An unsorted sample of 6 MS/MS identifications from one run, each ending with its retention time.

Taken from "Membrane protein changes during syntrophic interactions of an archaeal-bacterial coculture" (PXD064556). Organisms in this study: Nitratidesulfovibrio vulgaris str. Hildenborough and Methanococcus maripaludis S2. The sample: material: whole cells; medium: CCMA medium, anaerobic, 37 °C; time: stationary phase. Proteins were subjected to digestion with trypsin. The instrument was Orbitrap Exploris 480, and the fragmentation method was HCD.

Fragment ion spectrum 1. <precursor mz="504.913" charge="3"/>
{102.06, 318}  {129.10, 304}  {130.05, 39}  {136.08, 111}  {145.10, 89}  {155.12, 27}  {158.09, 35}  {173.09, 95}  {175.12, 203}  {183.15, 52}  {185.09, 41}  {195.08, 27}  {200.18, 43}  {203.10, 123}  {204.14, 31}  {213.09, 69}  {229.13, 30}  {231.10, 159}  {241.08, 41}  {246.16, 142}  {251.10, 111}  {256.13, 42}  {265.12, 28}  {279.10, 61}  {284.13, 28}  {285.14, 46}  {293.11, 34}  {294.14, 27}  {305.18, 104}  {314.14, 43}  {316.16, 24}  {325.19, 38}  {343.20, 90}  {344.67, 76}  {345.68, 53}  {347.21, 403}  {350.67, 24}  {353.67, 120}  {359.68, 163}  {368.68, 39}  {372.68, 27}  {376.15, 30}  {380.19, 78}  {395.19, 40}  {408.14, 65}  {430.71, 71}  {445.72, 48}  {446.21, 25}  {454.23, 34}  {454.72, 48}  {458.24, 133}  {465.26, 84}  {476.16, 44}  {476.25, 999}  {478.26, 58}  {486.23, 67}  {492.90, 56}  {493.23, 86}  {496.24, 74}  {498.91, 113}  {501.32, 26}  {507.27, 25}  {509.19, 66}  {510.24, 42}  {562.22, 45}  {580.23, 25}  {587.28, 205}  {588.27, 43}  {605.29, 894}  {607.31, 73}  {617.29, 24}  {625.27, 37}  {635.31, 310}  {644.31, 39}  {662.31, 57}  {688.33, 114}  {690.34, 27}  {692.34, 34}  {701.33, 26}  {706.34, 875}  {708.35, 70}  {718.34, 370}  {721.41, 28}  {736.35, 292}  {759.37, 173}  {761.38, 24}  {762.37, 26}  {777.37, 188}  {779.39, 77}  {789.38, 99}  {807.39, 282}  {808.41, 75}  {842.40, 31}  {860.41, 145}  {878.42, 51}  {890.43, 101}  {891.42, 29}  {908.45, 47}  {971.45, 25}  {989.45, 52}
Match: KVDYETATEETAR
Confidence in the match: 99%
What each peak is: 476.25 -> y4 | 605.29 -> y5 | 706.34 -> y6 | 347.21 -> y3 | 718.34 -> b6-H2O | 102.06 -> E immonium | 635.31 -> b5 | 736.35 -> b6 | 807.39 -> b7 | 587.28 -> y5-H2O | 175.12 -> y1 | 777.37 -> y7 | 759.37 -> y7-H2O | 359.68 -> b6-H2O 2+ | 231.10 -> int(ET) | 860.41 -> y8-H2O | 246.16 -> y2 | 458.24 -> y4-H2O | 203.10 -> int(ET-CO) | 353.67 -> y6 2+ | 688.33 -> y6-H2O | 498.91 -> p-H2O 3+ | 136.08 -> Y immonium | 251.10 -> int(DY-CO) | 890.43 -> b8-H2O | 789.38 -> b7-H2O | 173.09 -> int(TA) | 343.20 -> b3 | 145.10 -> int(TA-CO) | 380.19 -> y7-H2O 2+ | 779.39 -> a7 | 344.67 -> y6-H2O 2+ | 607.31 -> a5 | 430.71 -> y8-H2O 2+ | 708.35 -> a6 | 213.09 -> int(ET-H2O) | 509.19 -> int(DYET) | 408.14 -> int(DYE) | 279.10 -> int(DY) | 989.45 -> y9-H2O | 878.42 -> y8 | 445.72 -> b8-H2O 2+ | 454.72 -> b8 2+ | 908.45 -> b8 | 200.18 -> a2 | 510.24 -> b9-H2O 2+ | 395.19 -> b7-H2O 2+ | 368.68 -> b6 2+ | 325.19 -> b3-H2O | 158.09 -> y1-NH3 | 293.11 -> int(YE) | 229.13 -> y2-NH3 | 265.12 -> int(YE-CO) | 294.14 -> y5-H2O 2+ | 446.21 -> b8-NH3 2+ | 617.29 -> b5-H2O
RT: 12.6 min

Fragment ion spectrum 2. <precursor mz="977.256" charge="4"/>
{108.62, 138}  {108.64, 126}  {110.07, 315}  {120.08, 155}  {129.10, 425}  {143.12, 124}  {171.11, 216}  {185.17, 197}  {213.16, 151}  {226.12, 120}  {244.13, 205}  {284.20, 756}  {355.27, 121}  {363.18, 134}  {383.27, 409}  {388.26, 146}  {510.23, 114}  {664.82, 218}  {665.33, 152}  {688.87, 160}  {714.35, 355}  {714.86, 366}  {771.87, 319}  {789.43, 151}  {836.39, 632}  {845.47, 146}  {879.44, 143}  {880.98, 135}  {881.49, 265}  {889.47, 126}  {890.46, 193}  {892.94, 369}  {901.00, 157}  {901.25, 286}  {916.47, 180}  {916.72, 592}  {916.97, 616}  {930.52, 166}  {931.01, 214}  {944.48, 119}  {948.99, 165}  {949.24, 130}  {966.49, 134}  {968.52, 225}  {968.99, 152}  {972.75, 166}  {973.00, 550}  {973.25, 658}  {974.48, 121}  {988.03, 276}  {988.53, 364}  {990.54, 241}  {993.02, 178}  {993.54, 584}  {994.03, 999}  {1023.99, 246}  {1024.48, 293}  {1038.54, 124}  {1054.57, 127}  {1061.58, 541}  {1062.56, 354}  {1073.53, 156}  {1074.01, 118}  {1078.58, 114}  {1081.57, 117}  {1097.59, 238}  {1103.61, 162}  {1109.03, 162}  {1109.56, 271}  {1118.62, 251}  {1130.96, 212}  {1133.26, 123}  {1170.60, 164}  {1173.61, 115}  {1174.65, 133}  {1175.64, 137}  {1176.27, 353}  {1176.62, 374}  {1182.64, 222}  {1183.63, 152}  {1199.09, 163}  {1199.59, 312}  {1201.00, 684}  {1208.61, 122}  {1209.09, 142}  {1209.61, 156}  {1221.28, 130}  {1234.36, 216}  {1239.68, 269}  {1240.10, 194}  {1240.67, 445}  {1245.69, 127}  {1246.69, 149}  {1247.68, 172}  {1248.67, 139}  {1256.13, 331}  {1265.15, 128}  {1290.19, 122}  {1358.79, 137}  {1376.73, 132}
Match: DKHEFERVESAVDEIFDVALSLHGTLSGEHGIGLAK
Confidence in the match: 99%
What each peak is: 284.20 -> int(VAL) | 973.25 -> p-NH3 4+ isotope | 836.39 -> b14 2+ | 916.97 -> y34 4+ 2nd isotope | 916.72 -> y34 4+ isotope | 973.00 -> p-NH3 4+ | 1061.58 -> y21 2+ | 129.10 -> y1-H2O | 892.94 -> b15 2+ | 714.86 -> b12 2+ isotope | 988.53 -> y20 2+ isotope | 714.35 -> b12 2+ | 771.87 -> b13 2+ | 110.07 -> H immonium | 1024.48 -> b8-NH3 | 988.03 -> y20 2+ | 1239.68 -> y13 | 881.49 -> y9 | 1023.99 -> b17 2+ | 968.52 -> y10 | 1182.64 -> y12 | 664.82 -> b11 2+ | 931.01 -> y19 2+ isotope | 244.13 -> b2 | 916.47 -> y34 4+ | 972.75 -> p-H2O 4+ | 930.52 -> y19 2+ | 1109.03 -> b19 2+ | 688.87 -> y14 2+ | 1073.53 -> b18 2+ | 120.08 -> F immonium | 845.47 -> y17 2+ | 388.26 -> y4 | 1209.09 -> b21 2+ | 880.98 -> y18 2+ | 363.18 -> b3-H2O | 1376.73 -> y14 | 226.12 -> b2-H2O | 1173.61 -> y23-H2O 2+ | 510.23 -> b4
RT: 54.1 min

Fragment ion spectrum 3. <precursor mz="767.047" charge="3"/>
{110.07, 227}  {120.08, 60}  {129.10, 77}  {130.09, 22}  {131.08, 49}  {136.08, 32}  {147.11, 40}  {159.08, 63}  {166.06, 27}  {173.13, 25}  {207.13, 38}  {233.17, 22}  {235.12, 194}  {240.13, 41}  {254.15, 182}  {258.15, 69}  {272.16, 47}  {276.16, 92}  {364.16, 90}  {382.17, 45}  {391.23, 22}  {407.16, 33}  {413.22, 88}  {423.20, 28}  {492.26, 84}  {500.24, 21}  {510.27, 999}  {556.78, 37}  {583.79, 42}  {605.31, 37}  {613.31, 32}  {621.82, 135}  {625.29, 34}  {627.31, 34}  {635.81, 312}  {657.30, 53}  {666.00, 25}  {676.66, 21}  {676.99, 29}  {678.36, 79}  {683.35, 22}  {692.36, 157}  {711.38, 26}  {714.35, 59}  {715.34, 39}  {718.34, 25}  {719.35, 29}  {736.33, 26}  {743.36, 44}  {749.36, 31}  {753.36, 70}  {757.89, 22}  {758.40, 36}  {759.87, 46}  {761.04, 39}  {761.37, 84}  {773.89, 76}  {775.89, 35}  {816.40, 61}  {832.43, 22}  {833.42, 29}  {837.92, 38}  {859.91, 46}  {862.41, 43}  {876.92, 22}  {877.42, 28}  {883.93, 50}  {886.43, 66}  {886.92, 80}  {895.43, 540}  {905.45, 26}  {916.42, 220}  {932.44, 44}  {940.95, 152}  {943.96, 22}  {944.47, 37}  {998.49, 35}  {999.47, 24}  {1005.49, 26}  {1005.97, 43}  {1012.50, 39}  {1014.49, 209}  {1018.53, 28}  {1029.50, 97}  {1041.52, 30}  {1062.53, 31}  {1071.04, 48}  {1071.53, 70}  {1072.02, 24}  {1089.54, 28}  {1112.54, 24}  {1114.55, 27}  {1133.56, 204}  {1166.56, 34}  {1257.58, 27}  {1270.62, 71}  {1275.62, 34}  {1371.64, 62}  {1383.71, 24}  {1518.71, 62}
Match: ASLFNTDRIDHLYQDPHEK
Confidence in the match: 99%
What each peak is: 510.27 -> y4 | 895.43 -> b15 2+ | 635.81 -> b11 2+ | 110.07 -> H immonium | 916.42 -> y7 | 1014.49 -> y16 2+ | 1133.56 -> b10 | 235.12 -> int(PH) | 254.15 -> b3-H2O | 692.36 -> b12 2+ | 940.95 -> y15 2+ | 1029.50 -> y8 | 276.16 -> y2 | 364.16 -> int(PHE) | 413.22 -> y3 | 492.26 -> y4-H2O | 761.37 -> p-NH3 3+ | 886.92 -> b15-NH3 2+ | 129.10 -> y1-H2O | 773.89 -> b13 2+ | 1270.62 -> b11 | 1071.53 -> y17 2+ isotope | 753.36 -> y6 | 258.15 -> y2-H2O | 886.43 -> b15-H2O 2+ | 159.08 -> b2 | 120.08 -> F immonium | 714.35 -> y17 3+ | 883.93 -> y14 2+ | 131.08 -> a2 | 1071.04 -> y17 2+ | 272.16 -> b3 | 743.36 -> y18 3+ | 932.44 -> y15-NH3 2+ | 1005.97 -> y16-NH3 2+ | 583.79 -> y9 2+ | 147.11 -> y1 | 761.04 -> p-H2O 3+ | 1012.50 -> b17 2+ | 837.92 -> b14 2+ | 207.13 -> int(PH-CO) | 944.47 -> b16 2+ isotope | 775.89 -> y12 2+ | 1166.56 -> y9 | 625.29 -> y5 | 627.31 -> b11-NH3 2+ | 407.16 -> int(YQD) | 136.08 -> Y immonium | 676.99 -> y16 3+ isotope | 1018.53 -> b9 | 1114.55 -> y18 2+ | 1005.49 -> y16-H2O 2+ | 736.33 -> y6-NH3 | 905.45 -> b8 | 1383.71 -> b12 | 943.96 -> b16 2+ | 130.09 -> y1-NH3 | 683.35 -> b12-H2O 2+ | 676.66 -> y16 3+
RT: 25.7 min

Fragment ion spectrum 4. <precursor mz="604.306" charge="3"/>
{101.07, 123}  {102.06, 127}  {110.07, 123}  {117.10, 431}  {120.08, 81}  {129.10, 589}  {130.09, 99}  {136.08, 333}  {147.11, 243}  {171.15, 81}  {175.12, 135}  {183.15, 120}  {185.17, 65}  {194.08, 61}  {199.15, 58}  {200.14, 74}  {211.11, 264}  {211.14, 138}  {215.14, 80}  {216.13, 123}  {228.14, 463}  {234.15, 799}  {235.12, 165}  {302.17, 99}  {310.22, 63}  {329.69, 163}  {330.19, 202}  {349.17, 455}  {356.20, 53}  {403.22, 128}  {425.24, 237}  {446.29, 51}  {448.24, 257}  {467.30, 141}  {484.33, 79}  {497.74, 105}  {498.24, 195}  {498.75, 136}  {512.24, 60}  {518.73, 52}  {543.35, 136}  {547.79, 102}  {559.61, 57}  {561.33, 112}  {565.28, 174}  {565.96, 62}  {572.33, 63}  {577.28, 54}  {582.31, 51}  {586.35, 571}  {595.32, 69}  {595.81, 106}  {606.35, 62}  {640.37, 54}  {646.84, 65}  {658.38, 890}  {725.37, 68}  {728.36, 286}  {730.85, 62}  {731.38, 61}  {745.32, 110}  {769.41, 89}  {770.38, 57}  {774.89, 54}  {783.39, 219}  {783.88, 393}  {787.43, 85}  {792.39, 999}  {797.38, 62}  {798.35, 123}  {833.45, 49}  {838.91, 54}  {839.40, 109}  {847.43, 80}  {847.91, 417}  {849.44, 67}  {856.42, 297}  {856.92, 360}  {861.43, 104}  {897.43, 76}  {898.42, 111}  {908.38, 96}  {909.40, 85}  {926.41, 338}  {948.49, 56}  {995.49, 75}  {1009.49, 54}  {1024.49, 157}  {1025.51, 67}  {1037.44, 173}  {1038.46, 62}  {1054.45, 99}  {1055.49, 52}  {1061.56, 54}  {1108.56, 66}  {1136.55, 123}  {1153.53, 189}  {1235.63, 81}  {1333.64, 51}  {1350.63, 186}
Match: VQQYREGYEPLVDSK
Confidence in the match: 99%
What each peak is: 792.39 -> y13 2+ | 658.38 -> y6 | 234.15 -> y2 | 129.10 -> y1-H2O | 228.14 -> b2 | 349.17 -> y3 | 847.91 -> y14-NH3 2+ | 783.88 -> y13-NH3 2+ | 856.92 -> y14 2+ isotope | 136.08 -> Y immonium | 856.42 -> y14 2+ | 728.36 -> y12 2+ | 211.11 -> b2-NH3 | 448.24 -> y4 | 147.11 -> y1 | 425.24 -> int(PLVD) | 783.39 -> y13-H2O 2+ | 1153.53 -> b9 | 329.69 -> y6 2+ | 1024.49 -> b8 | 211.14 -> int(PL) | 102.06 -> E immonium | 1136.55 -> y10 | 101.07 -> Q immonium | 216.13 -> y2-H2O | 183.15 -> int(PL-CO) | 561.33 -> y5 | 861.43 -> b7 | 130.09 -> y1-NH3 | 769.41 -> y7-H2O | 787.43 -> y7 | 200.14 -> a2 | 646.84 -> y11 2+ | 577.28 -> b9 2+ | 640.37 -> y6-H2O | 356.20 -> b3
RT: 18.6 min

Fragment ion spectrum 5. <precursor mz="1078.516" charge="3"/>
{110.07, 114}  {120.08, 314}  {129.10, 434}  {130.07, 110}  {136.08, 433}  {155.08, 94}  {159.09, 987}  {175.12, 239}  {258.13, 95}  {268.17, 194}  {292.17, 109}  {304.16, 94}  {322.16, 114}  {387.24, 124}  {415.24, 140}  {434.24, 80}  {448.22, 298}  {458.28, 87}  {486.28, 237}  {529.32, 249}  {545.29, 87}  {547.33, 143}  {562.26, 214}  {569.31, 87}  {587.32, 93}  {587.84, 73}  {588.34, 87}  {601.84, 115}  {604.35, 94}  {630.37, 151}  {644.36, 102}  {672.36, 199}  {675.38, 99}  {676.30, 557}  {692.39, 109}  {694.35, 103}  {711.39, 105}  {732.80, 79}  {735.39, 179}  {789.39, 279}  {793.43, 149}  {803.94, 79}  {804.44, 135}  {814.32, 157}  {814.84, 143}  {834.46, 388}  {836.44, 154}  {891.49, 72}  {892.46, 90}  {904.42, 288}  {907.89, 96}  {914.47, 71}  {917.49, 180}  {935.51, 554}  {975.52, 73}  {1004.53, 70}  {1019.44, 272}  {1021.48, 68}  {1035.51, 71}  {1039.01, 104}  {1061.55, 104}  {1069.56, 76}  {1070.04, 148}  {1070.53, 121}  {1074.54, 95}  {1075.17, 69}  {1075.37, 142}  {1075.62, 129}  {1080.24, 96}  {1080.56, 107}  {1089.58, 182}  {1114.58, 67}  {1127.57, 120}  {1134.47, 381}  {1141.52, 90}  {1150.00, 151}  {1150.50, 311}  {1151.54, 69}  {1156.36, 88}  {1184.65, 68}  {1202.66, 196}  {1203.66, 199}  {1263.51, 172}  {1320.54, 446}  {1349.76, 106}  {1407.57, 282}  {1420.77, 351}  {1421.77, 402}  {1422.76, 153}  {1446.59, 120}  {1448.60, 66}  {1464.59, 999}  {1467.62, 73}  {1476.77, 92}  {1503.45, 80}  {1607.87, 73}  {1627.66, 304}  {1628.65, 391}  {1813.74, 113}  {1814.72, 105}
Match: AAYKLGMVTPGLFAWYGSGEDDDINNGSER
Confidence in the match: 90%
What each peak is: 1464.59 -> y14 | 159.09 -> W immonium | 676.30 -> y6 | 935.51 -> b9 | 1320.54 -> y12 | 136.08 -> Y immonium | 1421.77 -> b14 isotope | 1628.65 -> y15 isotope | 834.46 -> b8 | 1134.47 -> y10 | 1420.77 -> b14 | 120.08 -> F immonium | 1150.50 -> y21 2+ isotope | 1627.66 -> y15 | 448.22 -> y4 | 904.42 -> y8 | 1407.57 -> y13 | 789.39 -> y7 | 1019.44 -> y9 | 529.32 -> b5-H2O | 175.12 -> y1 | 486.28 -> int(PGLFA) | 562.26 -> y5 | 672.36 -> int(PGLFAW) | 1203.66 -> b12 isotope | 1202.66 -> b12 | 268.17 -> int(PGL) | 1089.58 -> b11 | 917.49 -> b9-H2O | 735.39 -> b7 | 1263.51 -> y11 | 1150.00 -> y21 2+ | 547.33 -> b5 | 415.24 -> int(PGLF) | 804.44 -> b15 2+ isotope | 1446.59 -> y14-H2O | 601.84 -> b12 2+ | 1813.74 -> y16 | 292.17 -> int(YK) | 675.38 -> b13 2+ | 258.13 -> int(AW) | 155.08 -> int(PG) | 304.16 -> y2 | 604.35 -> b6 | 587.32 -> b6-NH3 | 545.29 -> b11 2+ | 434.24 -> b4 | 732.80 -> y14 2+ | 803.94 -> b15 2+ | 1184.65 -> b12-H2O
RT: 40.8 min

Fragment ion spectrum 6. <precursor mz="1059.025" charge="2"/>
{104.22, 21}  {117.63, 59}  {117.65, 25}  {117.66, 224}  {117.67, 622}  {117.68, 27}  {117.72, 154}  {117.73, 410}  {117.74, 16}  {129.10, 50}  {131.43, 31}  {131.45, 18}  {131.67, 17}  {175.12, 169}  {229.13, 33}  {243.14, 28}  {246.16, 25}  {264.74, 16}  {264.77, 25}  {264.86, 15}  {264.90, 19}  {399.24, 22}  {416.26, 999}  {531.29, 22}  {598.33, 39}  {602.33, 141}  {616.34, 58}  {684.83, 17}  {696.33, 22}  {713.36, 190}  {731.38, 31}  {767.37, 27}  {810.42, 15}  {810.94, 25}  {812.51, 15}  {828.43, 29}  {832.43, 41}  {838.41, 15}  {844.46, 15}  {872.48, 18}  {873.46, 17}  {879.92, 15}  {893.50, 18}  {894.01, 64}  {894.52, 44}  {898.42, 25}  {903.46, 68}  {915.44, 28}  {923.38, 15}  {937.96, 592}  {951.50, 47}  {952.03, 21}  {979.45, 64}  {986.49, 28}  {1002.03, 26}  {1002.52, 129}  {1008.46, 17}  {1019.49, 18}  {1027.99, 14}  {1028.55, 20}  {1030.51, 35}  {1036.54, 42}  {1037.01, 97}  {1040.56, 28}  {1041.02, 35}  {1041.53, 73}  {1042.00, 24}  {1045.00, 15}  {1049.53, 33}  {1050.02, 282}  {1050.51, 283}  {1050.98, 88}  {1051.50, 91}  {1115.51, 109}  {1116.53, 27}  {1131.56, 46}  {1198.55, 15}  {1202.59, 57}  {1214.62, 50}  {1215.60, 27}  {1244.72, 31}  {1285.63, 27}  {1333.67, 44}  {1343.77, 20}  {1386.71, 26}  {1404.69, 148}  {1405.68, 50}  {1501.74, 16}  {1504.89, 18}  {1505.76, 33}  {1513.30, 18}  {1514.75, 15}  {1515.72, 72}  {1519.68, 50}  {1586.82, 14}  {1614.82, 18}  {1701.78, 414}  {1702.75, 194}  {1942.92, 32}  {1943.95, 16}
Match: IEAQRDAMAEVATEADGIAR
Confidence in the match: 99%
What each peak is: 416.26 -> y4 | 937.96 -> y18 2+ | 1701.78 -> b16 | 1050.51 -> p-NH3 2+ | 1050.02 -> p-H2O 2+ | 713.36 -> b6 | 175.12 -> y1 | 1404.69 -> y14 | 602.33 -> y6 | 1002.52 -> y10 | 1115.51 -> b10 | 1515.72 -> b14 | 903.46 -> y9 | 1202.59 -> y12 | 1519.68 -> y15 | 1131.56 -> y11 | 832.43 -> y8 | 598.33 -> b5 | 229.13 -> y2-NH3 | 1942.92 -> b19 | 731.38 -> y7 | 243.14 -> b2 | 986.49 -> b9 | 915.44 -> b8 | 1285.63 -> b12 | 767.37 -> b7-NH3 | 898.42 -> b8-NH3 | 246.16 -> y2 | 696.33 -> b6-NH3 | 399.24 -> y4-NH3 | 531.29 -> y5 | 684.83 -> b13-H2O 2+ | 838.41 -> y16 2+
RT: 28.2 min